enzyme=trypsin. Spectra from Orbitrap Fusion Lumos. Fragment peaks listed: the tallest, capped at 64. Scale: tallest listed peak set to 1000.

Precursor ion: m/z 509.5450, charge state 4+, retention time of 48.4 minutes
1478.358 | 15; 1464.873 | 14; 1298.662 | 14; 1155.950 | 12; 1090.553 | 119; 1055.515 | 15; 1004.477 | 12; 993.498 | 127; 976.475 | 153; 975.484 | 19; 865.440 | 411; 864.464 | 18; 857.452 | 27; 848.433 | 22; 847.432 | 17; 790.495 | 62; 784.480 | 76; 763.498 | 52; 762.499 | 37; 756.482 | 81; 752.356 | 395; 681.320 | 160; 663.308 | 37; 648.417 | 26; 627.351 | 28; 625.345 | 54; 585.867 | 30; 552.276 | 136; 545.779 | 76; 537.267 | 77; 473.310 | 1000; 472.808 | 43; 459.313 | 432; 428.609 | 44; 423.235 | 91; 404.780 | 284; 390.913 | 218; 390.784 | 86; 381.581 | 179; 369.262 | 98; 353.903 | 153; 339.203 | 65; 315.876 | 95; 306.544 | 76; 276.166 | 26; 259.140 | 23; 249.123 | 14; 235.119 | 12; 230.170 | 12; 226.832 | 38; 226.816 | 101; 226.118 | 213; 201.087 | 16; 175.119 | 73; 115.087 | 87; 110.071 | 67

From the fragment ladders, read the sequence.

Neutral precursor mass: 2034.151 Da, from m/z 509.5450 at charge 4+.

y ions in order from the C-terminus, measured from water plus a proton (19.018):
y1 175.119: +156.101 = R
y2 276.166: +101.047 = T
y3 423.235: +147.069 = F
y4 552.276: +129.041 = E
y5 681.320: +129.044 = E
y6 752.356: +71.036 = A
y7 865.440: +113.084 = L/I
y8 993.498: +128.058 = Q
y9 1090.553: +97.055 = P
Difference between MH+ and the last y ion: 944.61 = an unresolved gap

That gives (944.61 Da)PQLAEEFTR; these steps do not settle the rest. L is written for L/I.

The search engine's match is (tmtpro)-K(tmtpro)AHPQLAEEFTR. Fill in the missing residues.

944.61 Da is (tmtpro)-K(tmtpro)AH, whose residues add up to 944.605.
The whole peptide comes to 2034.151 Da, against 2034.151 measured.

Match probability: 0.99
Ion assignments:
* 110.07 = immonium H
* 175.12 = y1
* 201.09 = internal-AE
* 226.12 = internal-PQ
* 235.12 = internal-HP
* 249.12 = internal-FT
* 259.14 = y2-NH3
* 276.17 = y2
* 315.88 = b3+++
* 339.20 = internal-PQL
* 369.26 = b1++
* 390.91 = b5+++
* 404.78 = b2++
* 423.24 = y3
* 428.61 = b6+++
* 473.31 = b3++
* 537.27 = y9-NH3++
* 545.78 = y9++
* 552.28 = y4
* 585.87 = b5++
* 663.31 = y5-H2O
* 681.32 = y5
* 752.36 = y6
* 847.43 = y7-H2O
* 865.44 = y7
* 975.48 = y8-H2O
* 976.48 = y8-NH3
* 993.50 = y8
* 1090.55 = y9